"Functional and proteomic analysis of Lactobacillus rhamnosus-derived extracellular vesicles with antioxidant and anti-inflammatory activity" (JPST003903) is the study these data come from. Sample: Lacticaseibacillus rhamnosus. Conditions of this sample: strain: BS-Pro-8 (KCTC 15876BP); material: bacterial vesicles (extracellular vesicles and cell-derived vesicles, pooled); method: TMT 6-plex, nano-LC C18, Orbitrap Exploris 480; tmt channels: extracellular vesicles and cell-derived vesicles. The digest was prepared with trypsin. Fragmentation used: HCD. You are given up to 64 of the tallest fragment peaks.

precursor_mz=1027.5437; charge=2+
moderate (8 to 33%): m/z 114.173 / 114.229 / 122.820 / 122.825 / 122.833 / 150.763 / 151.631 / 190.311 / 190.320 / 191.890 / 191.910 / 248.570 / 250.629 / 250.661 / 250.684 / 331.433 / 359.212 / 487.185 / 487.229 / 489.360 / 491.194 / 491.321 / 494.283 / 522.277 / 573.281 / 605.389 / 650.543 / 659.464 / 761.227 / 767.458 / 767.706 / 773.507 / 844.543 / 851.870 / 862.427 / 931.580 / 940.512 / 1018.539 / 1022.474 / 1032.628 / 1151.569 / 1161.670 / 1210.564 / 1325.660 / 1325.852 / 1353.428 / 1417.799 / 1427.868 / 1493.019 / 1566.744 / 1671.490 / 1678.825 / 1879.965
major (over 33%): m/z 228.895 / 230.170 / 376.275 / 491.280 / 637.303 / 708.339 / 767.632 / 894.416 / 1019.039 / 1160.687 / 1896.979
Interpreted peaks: 637.303 b3; 376.275 y1; 230.170 whole tag; 1019.039 p-NH3^2; 1160.687 y9; 708.339 b4; 894.416 b5; 1018.539 p-H2O^2; 489.360 y2; 773.507 y5; 1022.474 b6; 931.580 y7; 1417.799 y11; 1032.628 y8; 359.212 b1; 487.229 int. AWQT; 659.464 y4; 1678.825 b13; 844.543 y6; 1210.564 b8; 494.283 a2; 522.277 b2
Matches:
* (+229.16)-EYDAWQTSANGLLK(+229.16)	90%
Elemental formula: C87[13C]8H146N20[15N]2O28 | Backbone bonds with an ion: 12 of 13 | From protein: N-acetylglucosamine-6-phosphate deacetylase (BWR10_01605, A0AAQ2RW25) | Residues: 153-166 | Order not shown by the fragments: G11-L12